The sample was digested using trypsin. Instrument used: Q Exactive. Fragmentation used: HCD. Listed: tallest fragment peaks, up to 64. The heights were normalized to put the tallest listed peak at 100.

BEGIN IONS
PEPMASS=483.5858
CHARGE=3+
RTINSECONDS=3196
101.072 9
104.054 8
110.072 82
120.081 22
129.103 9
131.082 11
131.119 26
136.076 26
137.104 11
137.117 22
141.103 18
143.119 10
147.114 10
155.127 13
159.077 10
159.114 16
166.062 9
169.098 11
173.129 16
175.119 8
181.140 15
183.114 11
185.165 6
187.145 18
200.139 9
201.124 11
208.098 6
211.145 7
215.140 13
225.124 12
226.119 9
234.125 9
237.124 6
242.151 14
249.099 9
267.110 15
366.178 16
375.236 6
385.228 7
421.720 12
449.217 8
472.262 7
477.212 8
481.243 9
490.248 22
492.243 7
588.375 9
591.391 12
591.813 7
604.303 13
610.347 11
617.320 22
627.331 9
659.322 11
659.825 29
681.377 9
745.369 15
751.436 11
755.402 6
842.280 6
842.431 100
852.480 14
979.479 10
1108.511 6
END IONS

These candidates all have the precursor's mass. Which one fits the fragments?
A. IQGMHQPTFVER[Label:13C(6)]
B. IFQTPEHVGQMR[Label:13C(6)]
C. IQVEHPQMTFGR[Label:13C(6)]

Choice C, IQVEHPQMTFGR[Label:13C(6)]. Match counts for b and y ions: 3 for A, 1 for B and 11 for C.

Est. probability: 99%
Peak annotations: 101.072 imm(Q), 104.054 imm(M), 110.072 imm(H), 120.081 imm(F), 181.140 y1, 225.124 b2-NH3, 226.119 internal-PQ, 242.151 b2, 249.099 internal-EH-H2O, 267.110 internal-EH, 366.178 internal-VEH, 385.228 y3, 421.720 y7^2, 481.243 y8-H2O^2, 490.248 y8^2, 604.303 y10^2, 617.320 y5, 659.322 y11-H2O^2, 659.825 y11-NH3^2, 745.369 y6, 842.431 y7, 979.479 y8, 1108.511 y9